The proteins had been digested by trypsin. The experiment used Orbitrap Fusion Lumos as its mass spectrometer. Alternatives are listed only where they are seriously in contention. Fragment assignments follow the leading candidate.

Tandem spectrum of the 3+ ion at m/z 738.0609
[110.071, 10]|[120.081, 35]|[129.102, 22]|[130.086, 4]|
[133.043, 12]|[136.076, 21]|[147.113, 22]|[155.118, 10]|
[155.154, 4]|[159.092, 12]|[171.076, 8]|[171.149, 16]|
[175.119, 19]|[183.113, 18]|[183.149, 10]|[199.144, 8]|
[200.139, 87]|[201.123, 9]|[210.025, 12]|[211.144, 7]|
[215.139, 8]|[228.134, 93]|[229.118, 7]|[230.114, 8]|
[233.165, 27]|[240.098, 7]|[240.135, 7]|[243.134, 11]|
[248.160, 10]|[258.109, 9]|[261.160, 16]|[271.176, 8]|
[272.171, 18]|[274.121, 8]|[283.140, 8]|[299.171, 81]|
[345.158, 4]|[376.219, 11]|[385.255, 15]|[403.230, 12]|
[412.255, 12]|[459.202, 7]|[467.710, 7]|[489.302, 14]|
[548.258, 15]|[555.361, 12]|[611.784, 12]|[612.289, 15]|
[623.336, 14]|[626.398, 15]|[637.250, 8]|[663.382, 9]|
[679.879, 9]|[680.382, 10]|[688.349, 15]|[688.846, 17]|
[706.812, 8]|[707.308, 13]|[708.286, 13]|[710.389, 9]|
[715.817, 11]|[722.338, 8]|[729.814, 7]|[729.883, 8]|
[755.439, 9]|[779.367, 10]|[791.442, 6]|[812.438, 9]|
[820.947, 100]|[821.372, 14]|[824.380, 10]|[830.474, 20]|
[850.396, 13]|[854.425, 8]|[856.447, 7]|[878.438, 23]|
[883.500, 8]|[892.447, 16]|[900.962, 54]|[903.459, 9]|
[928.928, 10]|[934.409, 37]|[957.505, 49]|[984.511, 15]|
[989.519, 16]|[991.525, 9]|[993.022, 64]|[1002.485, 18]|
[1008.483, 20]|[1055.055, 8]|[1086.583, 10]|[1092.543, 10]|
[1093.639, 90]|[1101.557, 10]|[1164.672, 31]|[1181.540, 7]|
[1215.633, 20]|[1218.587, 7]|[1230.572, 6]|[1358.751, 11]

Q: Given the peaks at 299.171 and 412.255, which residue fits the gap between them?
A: Peak-to-peak difference 113.084; matches leucine or isoleucine (L/I), residue mass 113.084.

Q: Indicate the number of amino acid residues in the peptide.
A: Residue count: 20.

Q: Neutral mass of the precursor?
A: 2211.161 Da, where the mass equals 3 times (m/z − 1.00728).

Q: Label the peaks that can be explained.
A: 175.119 y1+ +R; 272.171 y2+ +P; 385.255 y3+ +I; 555.361 y5+ +AV; 626.398 y6+ +A; 755.439 y7+ +E; 883.500 y8+ +Q; 1093.639 y10+ +PL; 1164.672 y11+ +A; 1358.751 y12+ +H(cam); 679.879 y12++; 820.947 y15++ +PAN; 900.962 y16++ +C(cam); 957.505 y17++ +L; 993.022 y18++ +A; 228.134 b2+ +NL; 299.171 b3+ +A; 412.255 b4+ +L; 854.425 b8+; 812.438 y15-NH3++; 892.447 y16-NH3++; 984.511 y18-NH3++; 200.139 a2+; 271.176 a3+; 183.149 internal PL-CO; 211.144 internal PL; 230.114 internal QE-CO; 240.098 internal QE-H2O; 258.109 internal QE; 274.121 internal LC(cam); 283.140 internal PAN; 345.158 internal ALC(cam); 548.258 internal PANH(cam)A; 110.071 Imm-H; 133.043 Imm-C(cam); 680.382 y12++ iso1

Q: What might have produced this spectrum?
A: NLALC(cam)PANH(cam)APLQEAAVIPR
Certainty: 0.90

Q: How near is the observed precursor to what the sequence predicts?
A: The theoretical value, m/z 738.0600, yields a relative error of +1.2 ppm.